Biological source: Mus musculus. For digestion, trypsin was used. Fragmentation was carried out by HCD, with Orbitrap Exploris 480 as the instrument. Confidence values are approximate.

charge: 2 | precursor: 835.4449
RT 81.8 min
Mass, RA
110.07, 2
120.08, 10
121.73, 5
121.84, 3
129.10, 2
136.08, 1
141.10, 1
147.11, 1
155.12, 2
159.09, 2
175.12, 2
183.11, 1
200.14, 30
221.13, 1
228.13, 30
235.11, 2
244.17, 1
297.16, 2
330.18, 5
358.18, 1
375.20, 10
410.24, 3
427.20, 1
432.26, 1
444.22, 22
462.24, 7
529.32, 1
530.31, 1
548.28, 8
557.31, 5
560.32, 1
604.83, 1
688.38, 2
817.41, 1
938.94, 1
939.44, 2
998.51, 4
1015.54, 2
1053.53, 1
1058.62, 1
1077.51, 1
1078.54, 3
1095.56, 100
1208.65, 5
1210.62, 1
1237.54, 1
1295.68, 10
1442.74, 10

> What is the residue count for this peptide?
It contains 14 residues.

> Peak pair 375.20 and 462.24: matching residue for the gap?
The spacing comes out at 87.04. That corresponds to serine (S), residue mass 87.03.

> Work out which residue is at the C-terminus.
The residue is arginine (R).

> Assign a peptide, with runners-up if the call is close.
NIFSIPYFQQTGVR (probable, 90%)

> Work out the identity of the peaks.
ion	m/z
y9	1095.56
a2	200.14
b2	228.13
b4-H2O	444.22
y11	1295.68
y12	1442.74
immonium F	120.08
b3	375.20
y9++	548.28
b4	462.24
y10	1208.65
b5-H2O	557.31
y8	998.51
y9-NH3	1078.54
int FS	235.11
y6	688.38
y1	175.12
immonium Y	136.08
y5	560.32
y4	432.26
y10++	604.83
b3-NH3	358.18

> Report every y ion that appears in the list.
y1, y4, y5, y6, y8, y9, y10, y11 and y12.

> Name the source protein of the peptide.
Phosphoglucomutase-1 (Pgm1, Q9D0F9), residues 316 to 329.